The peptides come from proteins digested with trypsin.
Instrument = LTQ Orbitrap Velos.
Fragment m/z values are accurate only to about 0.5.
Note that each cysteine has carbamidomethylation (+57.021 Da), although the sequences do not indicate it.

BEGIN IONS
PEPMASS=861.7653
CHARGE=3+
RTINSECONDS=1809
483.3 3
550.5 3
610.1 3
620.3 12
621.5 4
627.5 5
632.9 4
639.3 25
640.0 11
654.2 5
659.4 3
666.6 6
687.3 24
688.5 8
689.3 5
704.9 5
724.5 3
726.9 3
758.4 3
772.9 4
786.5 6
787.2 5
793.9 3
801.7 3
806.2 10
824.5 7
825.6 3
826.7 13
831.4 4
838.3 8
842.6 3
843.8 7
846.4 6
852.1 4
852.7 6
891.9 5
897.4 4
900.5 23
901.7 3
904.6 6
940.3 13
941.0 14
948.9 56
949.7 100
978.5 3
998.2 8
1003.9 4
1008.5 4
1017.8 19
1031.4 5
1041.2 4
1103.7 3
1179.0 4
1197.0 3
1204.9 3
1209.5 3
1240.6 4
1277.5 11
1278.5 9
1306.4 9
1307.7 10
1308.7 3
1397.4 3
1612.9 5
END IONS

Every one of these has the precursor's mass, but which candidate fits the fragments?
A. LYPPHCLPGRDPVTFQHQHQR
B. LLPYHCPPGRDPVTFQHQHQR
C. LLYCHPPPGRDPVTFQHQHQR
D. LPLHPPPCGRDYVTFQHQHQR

Option C, LLYCHPPPGRDPVTFQHQHQR. Matched b and y ion counts: 10 for A, 12 for B, 16 for C and 5 for D.

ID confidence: 99%
Ion assignments: y10 (1277.5), y10++ (639.3), y14++ (852.1), y15++ (900.5), y16++ (948.9), y17++ (1017.8), y19++ (1179.0), b5 (687.3), b8 (978.5), b11 (1306.4), b20++ (1204.9), b16++ or y16-H2O++ (940.3), b5 M+1 (688.5), y10 M+1 (1278.5)